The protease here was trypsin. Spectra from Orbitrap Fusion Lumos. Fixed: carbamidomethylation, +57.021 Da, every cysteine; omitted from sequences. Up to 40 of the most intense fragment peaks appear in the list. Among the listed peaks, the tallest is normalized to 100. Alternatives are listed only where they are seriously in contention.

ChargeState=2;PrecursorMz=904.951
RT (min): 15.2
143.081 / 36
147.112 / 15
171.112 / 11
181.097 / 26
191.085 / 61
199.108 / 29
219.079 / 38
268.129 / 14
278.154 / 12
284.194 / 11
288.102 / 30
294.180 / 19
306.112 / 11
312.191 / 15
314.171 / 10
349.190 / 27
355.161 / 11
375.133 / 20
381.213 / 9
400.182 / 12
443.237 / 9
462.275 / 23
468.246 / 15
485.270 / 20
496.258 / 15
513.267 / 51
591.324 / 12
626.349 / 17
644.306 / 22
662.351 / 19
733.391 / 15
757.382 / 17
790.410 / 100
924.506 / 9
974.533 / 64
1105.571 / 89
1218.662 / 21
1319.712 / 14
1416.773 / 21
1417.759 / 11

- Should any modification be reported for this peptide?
  Nope.

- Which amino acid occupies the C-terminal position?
  Lysine, K.

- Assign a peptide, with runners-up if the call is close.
  SMSSPTIMAIGAAELAMK
P(correct): 99%

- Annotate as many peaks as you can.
  147.112 is y(1) | 278.154 is y(2) | 349.190 is y(3) | 462.275 is y(4) | 591.324 is y(5) | 662.351 is y(6) | 733.391 is y(7) | 790.410 is y(8) | 974.533 is y(10) | 1105.571 is y(11) | 1218.662 is y(12) | 1319.712 is y(13) | 1416.773 is y(14) | 219.079 is b(2) | 306.112 is b(3) | 288.102 is b(3)-H2O | 375.133 is b(4)-H2O | 191.085 is a(2) | 143.081 is internal-AA | 171.112 is internal-IG | 181.097 is internal-PT-H2O | 199.108 is internal-PT | 294.180 is internal-PTI-H2O | 312.191 is internal-PTI | 314.171 is internal-AEL

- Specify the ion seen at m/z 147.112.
  m/z 147.112, ion y(1), the last residue (K), charge 1+.

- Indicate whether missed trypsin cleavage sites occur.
  No missed cleavages.